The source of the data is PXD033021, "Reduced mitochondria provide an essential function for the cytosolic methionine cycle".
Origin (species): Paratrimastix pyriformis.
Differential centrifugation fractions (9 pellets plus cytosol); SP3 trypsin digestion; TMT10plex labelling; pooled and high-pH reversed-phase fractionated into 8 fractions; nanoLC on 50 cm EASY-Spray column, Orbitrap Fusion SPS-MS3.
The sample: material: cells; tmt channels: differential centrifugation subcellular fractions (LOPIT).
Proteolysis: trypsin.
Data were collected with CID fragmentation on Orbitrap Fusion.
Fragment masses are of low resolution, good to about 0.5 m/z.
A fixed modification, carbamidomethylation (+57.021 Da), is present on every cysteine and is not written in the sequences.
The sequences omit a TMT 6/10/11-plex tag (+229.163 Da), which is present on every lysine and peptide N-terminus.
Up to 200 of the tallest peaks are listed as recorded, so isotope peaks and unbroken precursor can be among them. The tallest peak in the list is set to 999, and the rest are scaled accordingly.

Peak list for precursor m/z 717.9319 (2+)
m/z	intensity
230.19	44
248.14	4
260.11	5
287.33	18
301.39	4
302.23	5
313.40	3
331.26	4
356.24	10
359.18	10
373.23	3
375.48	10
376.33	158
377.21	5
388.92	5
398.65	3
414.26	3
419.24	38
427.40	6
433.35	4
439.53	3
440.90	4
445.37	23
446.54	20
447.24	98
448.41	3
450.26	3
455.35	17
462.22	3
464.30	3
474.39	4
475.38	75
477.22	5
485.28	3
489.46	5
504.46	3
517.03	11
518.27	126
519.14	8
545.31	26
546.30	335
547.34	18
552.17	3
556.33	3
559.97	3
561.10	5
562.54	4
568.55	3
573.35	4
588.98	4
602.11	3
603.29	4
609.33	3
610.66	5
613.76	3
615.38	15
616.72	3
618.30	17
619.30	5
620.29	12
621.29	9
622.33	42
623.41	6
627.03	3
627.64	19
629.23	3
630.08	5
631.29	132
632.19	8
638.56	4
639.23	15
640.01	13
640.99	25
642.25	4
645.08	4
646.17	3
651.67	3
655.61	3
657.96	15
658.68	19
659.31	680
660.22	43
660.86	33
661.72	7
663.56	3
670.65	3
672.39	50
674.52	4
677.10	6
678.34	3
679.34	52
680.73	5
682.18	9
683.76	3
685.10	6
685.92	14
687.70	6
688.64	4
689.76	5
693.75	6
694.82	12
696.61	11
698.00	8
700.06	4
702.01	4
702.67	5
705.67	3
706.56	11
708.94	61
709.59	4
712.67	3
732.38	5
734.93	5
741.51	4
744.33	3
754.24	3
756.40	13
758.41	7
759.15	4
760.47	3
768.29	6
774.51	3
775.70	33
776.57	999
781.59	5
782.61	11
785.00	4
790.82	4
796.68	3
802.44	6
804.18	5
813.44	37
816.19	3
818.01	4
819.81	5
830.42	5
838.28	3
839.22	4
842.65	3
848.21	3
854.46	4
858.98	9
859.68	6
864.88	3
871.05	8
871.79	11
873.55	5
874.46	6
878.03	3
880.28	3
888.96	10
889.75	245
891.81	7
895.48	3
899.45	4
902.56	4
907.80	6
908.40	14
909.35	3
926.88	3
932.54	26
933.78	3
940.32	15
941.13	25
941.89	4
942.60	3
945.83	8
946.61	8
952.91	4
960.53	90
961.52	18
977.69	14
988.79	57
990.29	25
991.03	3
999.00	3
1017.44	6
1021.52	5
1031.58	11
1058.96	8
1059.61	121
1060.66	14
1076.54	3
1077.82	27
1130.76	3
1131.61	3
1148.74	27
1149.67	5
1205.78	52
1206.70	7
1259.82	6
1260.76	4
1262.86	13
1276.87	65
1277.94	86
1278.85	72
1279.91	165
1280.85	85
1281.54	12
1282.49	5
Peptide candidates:
1) GCVLPGFVK: 0.99
Modified residues: only the fixed ones; Monoisotopic mass: 1433.8470 Da; Mass error: +1.5 ppm; Intensity explained: 64%; Backbone bonds with an ion: 8 of 8; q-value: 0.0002; Protein: Atrazine chlorohydrolase (PAPYR_8867, A0ABQ8U9P2); Organism: Paratrimastix pyriformis; Neutral mass: 1433.849 Da; Residues whose order the peaks leave open: none
Labelled peaks: [(376.33, "y1+"), (377.21, "y1+ 13C"), (419.24, "a2+"), (445.37, "y6++"), (447.24, "b2+"), (448.41, "b2+ 13C"), (475.38, "y2+"), (518.27, "a3+"), (546.30, "b3+"), (547.34, "b3+ 13C"), (622.33, "y3+"), (623.41, "y3+ 13C"), (659.31, "b4+"), (660.22, "b4+ 13C"), (679.34, "y4+"), (708.94, "p-H2O++"), (776.57, "y5+"), (813.44, "b6+"), (889.75, "y6+"), (932.54, "a7+"), (960.53, "b7+"), (961.52, "b7+ 13C"), (988.79, "y7+"), (1059.61, "b8+"), (1060.66, "b8+ 13C"), (1148.74, "y8+"), (1149.67, "y8+ 13C")]